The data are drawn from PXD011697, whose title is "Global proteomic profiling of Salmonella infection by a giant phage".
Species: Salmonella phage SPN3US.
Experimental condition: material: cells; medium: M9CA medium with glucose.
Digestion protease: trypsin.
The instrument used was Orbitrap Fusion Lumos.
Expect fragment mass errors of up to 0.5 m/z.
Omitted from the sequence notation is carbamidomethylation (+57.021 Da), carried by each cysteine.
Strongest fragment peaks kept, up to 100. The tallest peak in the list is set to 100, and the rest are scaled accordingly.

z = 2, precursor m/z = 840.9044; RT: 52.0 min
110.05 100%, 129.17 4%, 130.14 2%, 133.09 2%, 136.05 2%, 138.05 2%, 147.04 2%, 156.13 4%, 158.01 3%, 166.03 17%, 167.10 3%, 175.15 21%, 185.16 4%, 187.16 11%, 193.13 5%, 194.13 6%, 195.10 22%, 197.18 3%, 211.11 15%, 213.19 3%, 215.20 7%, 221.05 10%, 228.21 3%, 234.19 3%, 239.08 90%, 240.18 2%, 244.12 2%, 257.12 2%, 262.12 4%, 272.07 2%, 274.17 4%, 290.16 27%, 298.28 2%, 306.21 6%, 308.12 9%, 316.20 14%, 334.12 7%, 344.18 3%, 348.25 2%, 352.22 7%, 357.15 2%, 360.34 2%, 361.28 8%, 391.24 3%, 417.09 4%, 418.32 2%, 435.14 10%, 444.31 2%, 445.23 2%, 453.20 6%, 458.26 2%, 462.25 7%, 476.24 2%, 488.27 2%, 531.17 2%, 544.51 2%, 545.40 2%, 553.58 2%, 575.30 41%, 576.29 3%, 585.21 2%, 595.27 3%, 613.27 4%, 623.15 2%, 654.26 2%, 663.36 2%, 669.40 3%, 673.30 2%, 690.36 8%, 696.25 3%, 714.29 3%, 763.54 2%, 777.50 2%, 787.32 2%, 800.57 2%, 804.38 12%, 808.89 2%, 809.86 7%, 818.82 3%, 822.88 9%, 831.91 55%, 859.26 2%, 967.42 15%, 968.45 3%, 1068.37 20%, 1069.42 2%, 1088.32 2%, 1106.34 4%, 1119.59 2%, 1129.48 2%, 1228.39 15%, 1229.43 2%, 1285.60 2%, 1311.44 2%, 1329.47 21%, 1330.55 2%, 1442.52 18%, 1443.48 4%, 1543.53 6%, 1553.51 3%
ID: HTLTCTYNDLTSVR, probability 99%
Modifications: only the fixed ones | Molecular formula: C70H113N21O25S | Calculated mass: 1679.7937 Da | Intensity explained: 55% | Bond coverage: 12 of 13 | Observed mass: 1679.794 Da
Fragment assignments: 175.15: y1; 274.17: y2; 361.28: y3; 462.25: y4; 575.30: y5; 690.36: y6; 804.38: y7; 967.42: y8; 1068.37: y9; 1228.39: y10; 1329.47: y11; 1442.52: y12; 239.08: b2; 352.22: b3; 453.20: b4; 613.27: b5; 714.29: b6; 1106.34: b9; 158.01: y1-NH3; 257.12: y2-NH3; 344.18: y3-NH3; 445.23: y4-NH3; 673.30: y6-NH3; 221.05: b2-H2O; 334.12: b3-H2O; 435.14: b4-H2O; 595.27: b5-H2O; 696.25: b6-H2O; 1088.32: b9-H2O; 211.11: a2; 831.91: p-H2O^2+; 136.05: immonium Y; 576.29: y5 iso1; 968.45: y8 iso1; 1069.42: y9 iso1; 1229.43: y10 iso1; 1330.55: y11 iso1; 1443.48: y12 iso1